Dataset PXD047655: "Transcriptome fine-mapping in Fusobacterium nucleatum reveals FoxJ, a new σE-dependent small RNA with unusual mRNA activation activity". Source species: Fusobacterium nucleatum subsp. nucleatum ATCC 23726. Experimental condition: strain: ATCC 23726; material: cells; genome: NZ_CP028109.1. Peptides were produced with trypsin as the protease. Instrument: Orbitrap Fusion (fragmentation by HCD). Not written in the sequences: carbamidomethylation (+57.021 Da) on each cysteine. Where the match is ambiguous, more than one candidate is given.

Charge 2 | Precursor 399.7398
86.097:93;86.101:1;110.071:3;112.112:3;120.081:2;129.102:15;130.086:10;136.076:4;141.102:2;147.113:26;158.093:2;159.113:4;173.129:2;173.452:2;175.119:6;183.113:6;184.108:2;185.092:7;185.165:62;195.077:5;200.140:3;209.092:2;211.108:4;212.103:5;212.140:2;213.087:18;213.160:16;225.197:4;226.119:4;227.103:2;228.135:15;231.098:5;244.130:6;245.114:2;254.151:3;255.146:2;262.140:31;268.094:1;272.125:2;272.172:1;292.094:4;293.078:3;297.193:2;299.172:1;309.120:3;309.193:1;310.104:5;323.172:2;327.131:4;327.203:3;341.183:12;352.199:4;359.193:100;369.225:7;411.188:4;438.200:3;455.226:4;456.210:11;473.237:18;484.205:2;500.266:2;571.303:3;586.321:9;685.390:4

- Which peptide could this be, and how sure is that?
  IVINPDK (0.99)

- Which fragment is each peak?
  L/I immonium 86.097
y1-H2O 129.102
y1-NH3 130.086
y1 147.113
internal NP-CO 184.108
internal PD-CO 185.092
a2 185.165
internal IN-CO 200.140
internal NP 212.103
internal PD 213.087
b2 213.160
internal IN 228.135
y2-H2O 244.130
y2-NH3 245.114
y2 262.140
internal NPD 327.131
internal VIN 327.203
y3-H2O 341.183
y3 359.193
y4-H2O 455.226
y4-NH3 456.210
y4 473.237
y5 586.321
y6 685.390

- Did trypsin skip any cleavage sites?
  Zero missed sites.

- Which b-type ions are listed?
  b2.